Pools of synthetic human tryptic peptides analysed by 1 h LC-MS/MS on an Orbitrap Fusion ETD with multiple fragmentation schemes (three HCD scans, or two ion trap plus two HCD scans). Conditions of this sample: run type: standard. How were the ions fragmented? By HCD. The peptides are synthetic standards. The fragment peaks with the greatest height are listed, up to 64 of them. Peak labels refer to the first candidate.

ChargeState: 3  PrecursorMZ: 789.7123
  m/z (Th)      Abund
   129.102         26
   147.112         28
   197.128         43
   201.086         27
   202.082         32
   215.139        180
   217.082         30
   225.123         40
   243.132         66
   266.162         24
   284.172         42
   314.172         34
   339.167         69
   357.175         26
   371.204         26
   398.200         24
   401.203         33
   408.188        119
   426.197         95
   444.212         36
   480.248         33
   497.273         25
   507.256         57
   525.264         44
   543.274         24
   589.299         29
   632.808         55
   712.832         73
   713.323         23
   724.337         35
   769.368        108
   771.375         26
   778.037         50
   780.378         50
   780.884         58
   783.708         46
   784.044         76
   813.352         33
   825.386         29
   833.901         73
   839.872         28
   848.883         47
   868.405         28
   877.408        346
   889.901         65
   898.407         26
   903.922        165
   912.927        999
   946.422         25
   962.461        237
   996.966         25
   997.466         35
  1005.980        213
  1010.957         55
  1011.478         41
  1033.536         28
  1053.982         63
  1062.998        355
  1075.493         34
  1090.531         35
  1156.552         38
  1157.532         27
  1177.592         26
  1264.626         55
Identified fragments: 129.10 [y1-H2O], 147.11 [y1], 202.08 [internal-NS], 215.14 [a2], 217.08 [internal-SE], 225.12 [b2-H2O], 243.13 [b2], 266.16 [y2-H2O], 284.17 [y2], 339.17 [b3-H2O], 357.18 [b3], 371.20 [y3], 401.20 [internal-ASEL], 426.20 [b4-H2O], 444.21 [b4], 525.26 [b5-H2O], 543.27 [b5], 712.83 [y12^2], 724.34 [y6], 769.37 [y13^2], 783.71 [parent-H2O^3], 784.04 [parent-NH3^3], 813.35 [b8-NH3], 825.39 [y14-NH3^2], 833.90 [y14^2], 868.41 [y15-H2O^2], 877.41 [y15^2], 903.92 [y16-H2O^2], 912.93 [y16^2], 962.46 [y17^2], 996.97 [y18-H2O^2], 997.47 [y18-NH3^2], 1005.98 [y18^2], 1053.98 [y19-H2O^2], 1063.00 [y19^2]
Ranked matches:
1. ELNSVASELSARQEESEHSHK (99%)
Mods: none
Monoisotopic mass: 2366.1098 Da
Precursor error: +2.2 ppm
Matched intensity: 76%
Bonds covered: 12 of 20
Precursor neutral mass: 2366.115 Da
Residues whose order the peaks leave open: E1-L2, S10-E15, S16-H18